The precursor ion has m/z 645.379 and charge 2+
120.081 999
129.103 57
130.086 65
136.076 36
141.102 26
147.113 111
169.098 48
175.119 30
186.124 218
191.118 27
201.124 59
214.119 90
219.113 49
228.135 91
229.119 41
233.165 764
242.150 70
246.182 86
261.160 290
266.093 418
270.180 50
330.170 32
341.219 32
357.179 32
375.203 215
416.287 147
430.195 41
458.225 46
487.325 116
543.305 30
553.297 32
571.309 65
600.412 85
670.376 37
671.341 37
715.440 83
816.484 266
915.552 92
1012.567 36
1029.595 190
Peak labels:
immonium F	120.08
a2	233.17
b2	261.16
y8	816.48
int NV-28	186.12
b3	375.20
y10	1029.60
y4	416.29
y5	487.33
y1	147.11
y9	915.55
int LN	228.14
int NV	214.12
y2	246.18
y6	600.41
y7	715.44
int IAG	242.15
y1-17	130.09
int VT	201.12
y1-18	129.10
int GLV	270.18
int DI	229.12
int NVTD	430.20
y10-17	1012.57
int DIAG	357.18
int AGLV	341.22
Match: FLNVTDIAGLVK [high, 99%]
Explained intensity: 83%
Cleavages seen: 9 of 11
Taxon: Caenorhabditis elegans
Neutral mass: 1288.743 Da
Peptide ends: one end was not made by the enzyme
Order taken from the database: F1-L2, G9-L10

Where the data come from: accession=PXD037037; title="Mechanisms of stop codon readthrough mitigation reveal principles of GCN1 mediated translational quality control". Organisms in this study: Caenorhabditis elegans and Homo sapiens. enzyme=trypsin. Precursors were fragmented using HCD; instrument: Q Exactive HF.